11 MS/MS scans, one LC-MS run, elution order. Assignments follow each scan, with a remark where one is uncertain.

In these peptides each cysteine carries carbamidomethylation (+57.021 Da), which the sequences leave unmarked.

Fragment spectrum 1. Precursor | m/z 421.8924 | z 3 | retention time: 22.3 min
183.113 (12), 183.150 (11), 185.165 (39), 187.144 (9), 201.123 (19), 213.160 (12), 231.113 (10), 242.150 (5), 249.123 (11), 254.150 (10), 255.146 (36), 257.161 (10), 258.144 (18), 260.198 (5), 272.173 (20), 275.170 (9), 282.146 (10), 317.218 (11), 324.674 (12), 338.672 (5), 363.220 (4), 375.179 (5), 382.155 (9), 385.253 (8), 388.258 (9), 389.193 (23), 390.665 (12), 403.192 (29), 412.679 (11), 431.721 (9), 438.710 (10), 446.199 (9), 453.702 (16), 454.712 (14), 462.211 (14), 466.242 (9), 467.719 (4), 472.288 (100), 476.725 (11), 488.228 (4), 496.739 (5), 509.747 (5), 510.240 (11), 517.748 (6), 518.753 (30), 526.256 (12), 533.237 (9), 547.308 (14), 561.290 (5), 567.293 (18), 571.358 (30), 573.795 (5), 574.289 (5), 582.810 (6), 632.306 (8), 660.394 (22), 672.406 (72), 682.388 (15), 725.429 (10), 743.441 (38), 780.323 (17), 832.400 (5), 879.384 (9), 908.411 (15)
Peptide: VLVPTQEAIQK, carrying a calcium ion in place of two protons (+37.947 Da) at an undetermined site, toss-up
Fragment annotation: 185.17 [a2], 213.16 [b2], 257.16 [y2-H2O], 258.14 [y2-NH3], 275.17 [y2], 388.26 [y3], 467.72 [y8-H2O²⁺], 476.73 [y8²⁺], 517.75 [y9-NH3²⁺], 526.26 [y9²⁺], 573.80 [y10-H2O²⁺], 574.29 [y10-NH3²⁺], 582.81 [y10²⁺]

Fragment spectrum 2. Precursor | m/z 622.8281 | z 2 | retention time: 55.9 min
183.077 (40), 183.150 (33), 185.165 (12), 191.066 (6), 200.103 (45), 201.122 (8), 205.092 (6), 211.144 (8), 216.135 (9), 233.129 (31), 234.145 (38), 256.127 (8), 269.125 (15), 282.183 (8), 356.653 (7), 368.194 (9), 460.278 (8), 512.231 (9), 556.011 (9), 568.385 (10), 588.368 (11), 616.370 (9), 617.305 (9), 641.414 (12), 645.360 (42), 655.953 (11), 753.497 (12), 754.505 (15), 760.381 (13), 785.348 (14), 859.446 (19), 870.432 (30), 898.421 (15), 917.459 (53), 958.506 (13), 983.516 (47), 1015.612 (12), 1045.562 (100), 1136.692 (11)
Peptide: AQSVVDYLISK with a sodium ion in place of a proton (+21.982 Da) (unlocalised), very likely
Fragment annotation: 183.08 [b2-NH3], 200.10 [b2], 201.12 [IS internal], 216.14 [y2-H2O], 234.15 [y2], 269.13 [b3-H2O], 368.19 [b4-H2O], 760.38 [y6], 785.35 [b7], 859.45 [y7], 870.43 [a8], 898.42 [b8], 958.51 [y8], 1045.56 [y9]

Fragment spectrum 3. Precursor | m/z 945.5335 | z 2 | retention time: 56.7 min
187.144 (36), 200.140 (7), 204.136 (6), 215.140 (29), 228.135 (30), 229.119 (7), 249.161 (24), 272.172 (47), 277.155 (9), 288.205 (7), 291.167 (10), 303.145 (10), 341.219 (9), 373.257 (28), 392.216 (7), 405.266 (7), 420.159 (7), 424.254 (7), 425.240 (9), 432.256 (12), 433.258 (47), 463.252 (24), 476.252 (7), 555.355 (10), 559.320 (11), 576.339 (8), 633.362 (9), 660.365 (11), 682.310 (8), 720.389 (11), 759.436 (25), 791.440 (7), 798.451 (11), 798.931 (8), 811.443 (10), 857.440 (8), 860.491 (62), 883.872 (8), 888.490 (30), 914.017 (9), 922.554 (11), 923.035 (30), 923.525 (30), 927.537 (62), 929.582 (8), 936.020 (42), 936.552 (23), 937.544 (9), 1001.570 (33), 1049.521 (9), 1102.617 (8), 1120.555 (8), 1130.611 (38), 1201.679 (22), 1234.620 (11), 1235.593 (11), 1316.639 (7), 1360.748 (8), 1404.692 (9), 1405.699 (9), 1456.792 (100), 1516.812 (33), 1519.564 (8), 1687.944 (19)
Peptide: LYRPGTSILEVTGEVVR as its M+1 isotope, near certain
Formula: C84H141N23O26; Explained intensity: 42%
Fragment annotation: 229.12 [EV internal], 249.16 [a2], 277.16 [b2], 373.26 [y3], 405.27 [a3], 433.26 [b3], 559.32 [y5], 660.37 [y6], 720.39 [y14-NH3²⁺], 759.44 [y7], 798.45 [y15-NH3²⁺], 888.49 [b8], 936.02 [prec-H2O²⁺], 1001.57 [b9], 1130.61 [b10], 1201.68 [y11], 1456.79 [y14], 1516.81 [b14]

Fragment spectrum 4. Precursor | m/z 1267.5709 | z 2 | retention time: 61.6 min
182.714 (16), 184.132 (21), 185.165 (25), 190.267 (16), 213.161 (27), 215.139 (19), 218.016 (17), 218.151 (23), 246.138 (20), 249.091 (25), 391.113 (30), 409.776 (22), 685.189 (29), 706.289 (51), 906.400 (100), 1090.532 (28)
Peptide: LVMSCM[+15.9949]TPASDGTFISIDDEEAK as its M+1 isotope, toss-up; or LVM[+15.9949]SCMTPASDGTFISIDDEEAK as its M+1 isotope, long shot
The peaks do not settle the modification site.
Fragment annotation for the leading candidate: 185.17 [a2], 213.16 [b2], 218.15 [y2], 249.09 [M[+15.9949]T internal], 706.29 [y6], 906.40 [y8]

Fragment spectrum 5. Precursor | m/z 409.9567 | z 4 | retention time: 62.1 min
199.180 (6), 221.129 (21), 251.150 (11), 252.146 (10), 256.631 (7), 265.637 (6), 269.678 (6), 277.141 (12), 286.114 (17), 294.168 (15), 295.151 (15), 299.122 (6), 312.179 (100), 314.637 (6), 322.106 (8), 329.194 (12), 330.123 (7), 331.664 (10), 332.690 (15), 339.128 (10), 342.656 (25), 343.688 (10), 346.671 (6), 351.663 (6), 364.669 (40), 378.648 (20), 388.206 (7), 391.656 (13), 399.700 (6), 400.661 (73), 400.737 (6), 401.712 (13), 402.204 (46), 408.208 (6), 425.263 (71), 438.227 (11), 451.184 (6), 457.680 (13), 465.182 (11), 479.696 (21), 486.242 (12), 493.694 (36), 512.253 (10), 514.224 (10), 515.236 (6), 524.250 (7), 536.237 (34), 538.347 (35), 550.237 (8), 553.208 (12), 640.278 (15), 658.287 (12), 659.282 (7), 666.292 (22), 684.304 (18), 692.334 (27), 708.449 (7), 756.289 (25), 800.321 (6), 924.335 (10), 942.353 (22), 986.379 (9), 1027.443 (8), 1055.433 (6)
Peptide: ITFIDGDEGILLHR, carrying a calcium ion in place of two protons (+37.947 Da) at an undetermined site, very likely
Fragment annotation: 269.68 [y4²⁺], 294.17 [y2-H2O], 295.15 [y2-NH3], 312.18 [y2], 425.26 [y3], 524.25 [y9²⁺], 538.35 [y4], 708.45 [y6], 800.32 [b7], 986.38 [b9]

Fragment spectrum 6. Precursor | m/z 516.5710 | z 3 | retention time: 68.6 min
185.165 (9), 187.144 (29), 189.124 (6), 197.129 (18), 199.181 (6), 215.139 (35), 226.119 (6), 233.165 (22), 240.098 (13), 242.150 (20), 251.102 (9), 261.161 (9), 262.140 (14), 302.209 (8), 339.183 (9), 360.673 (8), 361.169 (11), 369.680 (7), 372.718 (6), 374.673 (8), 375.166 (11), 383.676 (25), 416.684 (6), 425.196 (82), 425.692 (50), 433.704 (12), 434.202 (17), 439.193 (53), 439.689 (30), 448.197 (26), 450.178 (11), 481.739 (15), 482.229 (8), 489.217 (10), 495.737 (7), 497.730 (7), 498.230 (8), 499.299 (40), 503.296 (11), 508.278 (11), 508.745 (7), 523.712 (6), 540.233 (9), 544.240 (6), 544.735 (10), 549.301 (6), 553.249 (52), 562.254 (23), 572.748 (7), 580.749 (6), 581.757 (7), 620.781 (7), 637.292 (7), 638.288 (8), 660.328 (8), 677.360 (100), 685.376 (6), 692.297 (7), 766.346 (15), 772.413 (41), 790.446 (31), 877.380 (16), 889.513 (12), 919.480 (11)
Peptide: no peptide assigned

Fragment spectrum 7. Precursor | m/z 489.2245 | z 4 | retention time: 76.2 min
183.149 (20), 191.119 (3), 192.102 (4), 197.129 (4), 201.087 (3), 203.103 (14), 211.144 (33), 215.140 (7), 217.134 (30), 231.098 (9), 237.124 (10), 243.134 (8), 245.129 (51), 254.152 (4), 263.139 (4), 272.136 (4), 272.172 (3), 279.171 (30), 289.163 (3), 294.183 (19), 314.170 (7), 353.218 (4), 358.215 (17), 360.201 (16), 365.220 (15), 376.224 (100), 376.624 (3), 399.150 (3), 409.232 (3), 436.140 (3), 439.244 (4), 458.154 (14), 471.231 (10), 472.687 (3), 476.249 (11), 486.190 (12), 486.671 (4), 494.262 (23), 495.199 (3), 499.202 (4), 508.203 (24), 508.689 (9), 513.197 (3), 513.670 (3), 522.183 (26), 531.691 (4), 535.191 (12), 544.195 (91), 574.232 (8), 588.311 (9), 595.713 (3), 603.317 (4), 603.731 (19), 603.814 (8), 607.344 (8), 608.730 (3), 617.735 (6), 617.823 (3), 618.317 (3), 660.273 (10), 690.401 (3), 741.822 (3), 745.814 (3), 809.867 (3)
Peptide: ATYTQTHMDFIIEAFK with a calcium ion in place of two protons (+37.947 Da) (unlocalised), toss-up
Fragment annotation: 294.18 [y2], 314.17 [IEA internal], 365.22 [y3], 476.25 [y4-H2O], 494.26 [y4], 535.19 [b9-H2O²⁺], 544.20 [b9²⁺], 607.34 [y5], 608.73 [b10-H2O²⁺], 617.74 [b10²⁺], 809.87 [y13²⁺]

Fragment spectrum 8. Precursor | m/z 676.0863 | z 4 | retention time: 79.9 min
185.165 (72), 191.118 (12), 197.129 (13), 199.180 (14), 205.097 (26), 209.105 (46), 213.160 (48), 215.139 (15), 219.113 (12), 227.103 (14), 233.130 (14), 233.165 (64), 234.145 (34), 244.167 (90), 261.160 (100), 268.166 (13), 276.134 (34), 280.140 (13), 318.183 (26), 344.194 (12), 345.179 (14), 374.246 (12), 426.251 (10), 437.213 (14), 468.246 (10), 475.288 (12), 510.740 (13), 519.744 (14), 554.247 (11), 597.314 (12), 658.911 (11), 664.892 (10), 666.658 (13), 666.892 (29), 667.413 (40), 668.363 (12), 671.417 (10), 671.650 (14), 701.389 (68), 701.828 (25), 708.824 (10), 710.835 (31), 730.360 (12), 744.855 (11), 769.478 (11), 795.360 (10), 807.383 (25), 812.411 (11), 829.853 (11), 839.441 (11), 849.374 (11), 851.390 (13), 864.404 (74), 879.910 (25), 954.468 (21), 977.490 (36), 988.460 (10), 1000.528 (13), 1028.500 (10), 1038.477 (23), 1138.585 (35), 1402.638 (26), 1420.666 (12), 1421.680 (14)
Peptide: LGFAIAHALDNSAPAVDGIEPELQSK with a calcium ion in place of two protons (+37.947 Da); the site is not settled, toss-up
Fragment annotation: 234.15 [y2], 268.17 [PAV internal], 276.13 [GFA internal], 280.14 [AHA internal], 318.18 [b3], 344.19 [y3-H2O], 345.18 [y3-NH3], 437.21 [HALD internal], 468.25 [PELQ internal], 475.29 [y4], 701.39 [y6], 701.83 [y13-H2O²⁺], 710.84 [y13²⁺], 812.41 [y7-H2O], 879.91 [b18²⁺], 1000.53 [y9], 1420.67 [y13], 1421.68 [y13 iso1]

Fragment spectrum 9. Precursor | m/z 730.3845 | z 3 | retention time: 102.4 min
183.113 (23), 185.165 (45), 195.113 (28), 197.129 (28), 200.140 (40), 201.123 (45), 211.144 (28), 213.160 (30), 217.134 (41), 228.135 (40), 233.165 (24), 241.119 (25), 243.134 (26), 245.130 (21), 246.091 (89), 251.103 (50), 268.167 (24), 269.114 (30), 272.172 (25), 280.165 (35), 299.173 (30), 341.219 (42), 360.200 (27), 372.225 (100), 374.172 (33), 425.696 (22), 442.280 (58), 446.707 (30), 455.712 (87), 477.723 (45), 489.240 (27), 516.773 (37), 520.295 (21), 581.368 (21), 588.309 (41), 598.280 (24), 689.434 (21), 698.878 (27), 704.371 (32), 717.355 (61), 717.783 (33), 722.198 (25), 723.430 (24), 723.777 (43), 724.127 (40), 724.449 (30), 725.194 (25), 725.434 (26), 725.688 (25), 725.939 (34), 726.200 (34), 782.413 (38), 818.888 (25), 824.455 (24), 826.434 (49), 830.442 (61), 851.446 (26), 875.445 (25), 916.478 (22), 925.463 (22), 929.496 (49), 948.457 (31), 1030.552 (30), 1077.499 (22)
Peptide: IVQVIGAVVDVEFPQDAVPR with a potassium ion in place of a proton (+37.956 Da) (unlocalised), toss-up
Fragment annotation: 185.17 [a2], 213.16 [b2], 272.17 [y2], 341.22 [b3], 442.28 [y4], 598.28 [y10²⁺], 782.41 [y7], 818.89 [y15²⁺], 875.45 [y16²⁺], 929.50 [y8]

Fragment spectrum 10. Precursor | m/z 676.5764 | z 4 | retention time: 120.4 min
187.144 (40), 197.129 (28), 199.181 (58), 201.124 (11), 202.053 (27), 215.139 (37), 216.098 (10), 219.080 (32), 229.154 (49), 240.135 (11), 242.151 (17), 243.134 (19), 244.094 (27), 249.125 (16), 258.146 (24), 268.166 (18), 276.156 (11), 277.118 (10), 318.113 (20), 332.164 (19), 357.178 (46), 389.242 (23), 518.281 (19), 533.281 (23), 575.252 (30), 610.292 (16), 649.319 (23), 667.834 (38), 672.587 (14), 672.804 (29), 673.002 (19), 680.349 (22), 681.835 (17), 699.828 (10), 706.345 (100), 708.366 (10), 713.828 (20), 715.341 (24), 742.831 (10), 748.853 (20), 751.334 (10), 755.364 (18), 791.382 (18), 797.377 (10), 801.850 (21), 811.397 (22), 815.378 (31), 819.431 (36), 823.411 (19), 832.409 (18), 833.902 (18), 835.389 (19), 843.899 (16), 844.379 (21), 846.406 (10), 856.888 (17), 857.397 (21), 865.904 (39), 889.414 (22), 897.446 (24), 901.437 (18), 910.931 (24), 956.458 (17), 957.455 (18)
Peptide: AM[+15.9949]LQDIATLTGGTVISEEIGMELEK with a calcium ion in place of two protons (+37.947 Da); the site is not settled, toss-up
Fragment annotation: 216.10 [TGG internal], 219.08 [b2], 258.15 [y2-H2O], 268.17 [b3-CH4SO], 276.16 [y2], 318.11 [GME internal], 332.16 [b3], 357.18 [LQD internal], 389.24 [y3], 518.28 [y4], 575.25 [b5], 649.32 [y5], 706.35 [y6], 815.38 [y15²⁺], 819.43 [y7], 856.89 [y16-H2O²⁺], 857.40 [y16-NH3²⁺], 865.90 [y16²⁺]

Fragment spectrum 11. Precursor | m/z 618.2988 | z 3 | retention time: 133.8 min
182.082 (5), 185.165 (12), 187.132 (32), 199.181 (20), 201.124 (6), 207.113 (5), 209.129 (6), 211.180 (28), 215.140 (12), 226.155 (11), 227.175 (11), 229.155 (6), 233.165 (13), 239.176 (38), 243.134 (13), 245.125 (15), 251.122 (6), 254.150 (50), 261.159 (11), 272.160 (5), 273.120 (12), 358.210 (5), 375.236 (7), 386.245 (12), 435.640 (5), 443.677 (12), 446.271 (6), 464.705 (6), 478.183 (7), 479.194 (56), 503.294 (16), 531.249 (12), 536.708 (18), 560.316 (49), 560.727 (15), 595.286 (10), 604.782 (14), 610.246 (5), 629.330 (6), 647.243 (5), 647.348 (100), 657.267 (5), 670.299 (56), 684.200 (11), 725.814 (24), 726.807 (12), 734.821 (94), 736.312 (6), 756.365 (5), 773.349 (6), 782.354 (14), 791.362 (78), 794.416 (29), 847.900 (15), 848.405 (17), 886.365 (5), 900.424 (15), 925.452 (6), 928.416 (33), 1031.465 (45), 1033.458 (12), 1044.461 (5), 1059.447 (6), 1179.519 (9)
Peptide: unidentified

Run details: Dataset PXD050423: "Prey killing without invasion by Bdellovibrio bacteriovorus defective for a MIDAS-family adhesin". Recorded for this sample: organism: Escherichia coli prey with Bdellovibrio bacteriovorus predator; strain: B. bacteriovorus HD100 Δbd0875 on E. coli S17-1; material: empty bdelloplasts enriched by Percoll gradient; genotype: predator deletion of bd0875 (MIDAS adhesin). Enzyme: trypsin. MS/MS on Q Exactive, fragmentation by HCD.